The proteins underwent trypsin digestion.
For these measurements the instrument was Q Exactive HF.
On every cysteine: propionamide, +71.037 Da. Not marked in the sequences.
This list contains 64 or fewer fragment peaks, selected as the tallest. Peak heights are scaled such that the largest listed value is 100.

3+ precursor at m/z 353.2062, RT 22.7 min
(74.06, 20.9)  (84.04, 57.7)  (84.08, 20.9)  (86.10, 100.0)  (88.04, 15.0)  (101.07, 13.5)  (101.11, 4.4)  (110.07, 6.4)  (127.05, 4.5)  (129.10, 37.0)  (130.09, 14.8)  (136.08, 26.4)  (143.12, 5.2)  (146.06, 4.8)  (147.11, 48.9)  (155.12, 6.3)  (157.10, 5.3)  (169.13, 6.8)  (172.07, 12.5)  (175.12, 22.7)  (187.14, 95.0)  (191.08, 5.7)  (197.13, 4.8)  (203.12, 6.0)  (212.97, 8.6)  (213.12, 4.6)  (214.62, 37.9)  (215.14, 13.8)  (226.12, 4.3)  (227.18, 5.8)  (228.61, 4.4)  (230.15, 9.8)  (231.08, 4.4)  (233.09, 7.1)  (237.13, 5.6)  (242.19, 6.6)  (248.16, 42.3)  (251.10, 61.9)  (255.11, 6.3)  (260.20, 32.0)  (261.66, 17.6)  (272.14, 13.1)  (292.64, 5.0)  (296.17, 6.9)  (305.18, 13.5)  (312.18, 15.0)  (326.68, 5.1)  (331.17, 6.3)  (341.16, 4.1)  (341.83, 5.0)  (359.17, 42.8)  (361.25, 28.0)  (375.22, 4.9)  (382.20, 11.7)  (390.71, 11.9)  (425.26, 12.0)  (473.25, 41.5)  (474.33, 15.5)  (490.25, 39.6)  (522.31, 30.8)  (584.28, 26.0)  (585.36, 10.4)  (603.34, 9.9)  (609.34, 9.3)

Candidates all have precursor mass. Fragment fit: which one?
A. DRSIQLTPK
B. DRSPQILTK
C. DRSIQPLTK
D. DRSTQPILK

B
Matched b and y ions stand at 4 for A, 10 for B, 6 for C and 6 for D.

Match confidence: 99%
Explained peaks:
y1: 147.11
y1^2+: 74.06
y2: 248.16
y3: 361.25
y4: 474.33
b2: 272.14
b3: 359.17
b4^2+: 228.61
b5: 584.28
b5^2+: 292.64
y1-H2O: 129.10
y1-NH3: 130.09
y2-H2O: 230.15
y5-NH3: 585.36
b2-NH3: 255.11
b3-H2O: 341.16
a1: 88.04
a3: 331.17
immonium Q-NH3: 84.04
immonium K-NH3: 84.08
immonium L/I: 86.10
immonium Q: 101.07
immonium K: 101.11